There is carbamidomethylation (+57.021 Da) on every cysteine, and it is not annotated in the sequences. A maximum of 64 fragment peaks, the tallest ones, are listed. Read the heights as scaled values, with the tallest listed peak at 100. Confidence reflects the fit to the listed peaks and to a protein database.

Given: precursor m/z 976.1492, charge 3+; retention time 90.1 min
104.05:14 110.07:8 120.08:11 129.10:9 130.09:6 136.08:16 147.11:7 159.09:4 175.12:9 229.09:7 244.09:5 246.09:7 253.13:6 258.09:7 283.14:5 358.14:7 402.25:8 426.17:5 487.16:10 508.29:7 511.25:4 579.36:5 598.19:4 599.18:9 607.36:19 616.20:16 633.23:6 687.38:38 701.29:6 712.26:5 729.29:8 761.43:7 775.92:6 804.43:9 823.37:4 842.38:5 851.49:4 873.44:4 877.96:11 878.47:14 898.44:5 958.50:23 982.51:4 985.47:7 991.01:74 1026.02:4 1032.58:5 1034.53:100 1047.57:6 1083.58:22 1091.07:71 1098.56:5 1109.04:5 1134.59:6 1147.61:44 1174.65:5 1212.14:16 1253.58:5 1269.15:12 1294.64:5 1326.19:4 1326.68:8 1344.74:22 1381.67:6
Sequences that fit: {"GSMNNELLSPEFGPVRDPLADGVEGLGR": "99%"}
Modified residues: none
Monoisotopic mass: 2925.4291 Da
Precursor mass error: -1.1 ppm
Intensity explained: 70%
Cleavages seen: 15 of 27
Order taken from the database: G1-M3, P10-E11, P14-D17, P18-L19, A20-D21, G22-E24, G25-G27
Ions assigned: 175.12 y1; 402.25 y4; 687.38 y7; 873.44 y9; 1083.58 y11; 775.92 y15++; 804.43 y16++; 877.96 y17++; 991.01 y19++; 1034.53 y20++; 1091.07 y21++; 1147.61 y22++; 1212.14 y23++; 1269.15 y24++; 1326.19 y25++; 633.23 b6; 982.51 y19-NH3++; 1026.02 y20-NH3++; 258.09 b3-H2O; 487.16 b5-NH3; 616.20 b6-NH3; 729.29 b7-NH3; 842.38 b8-NH3; 229.09 int NN; 244.09 int NE; 246.09 int MN; 358.14 int NNE; 104.05 imm M; 120.08 imm F; 878.47 y17++ isotope; 1326.68 y25++ isotope

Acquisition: Sample origin: Homo sapiens. Proteins were cut into peptides with trypsin. Fragmented using HCD.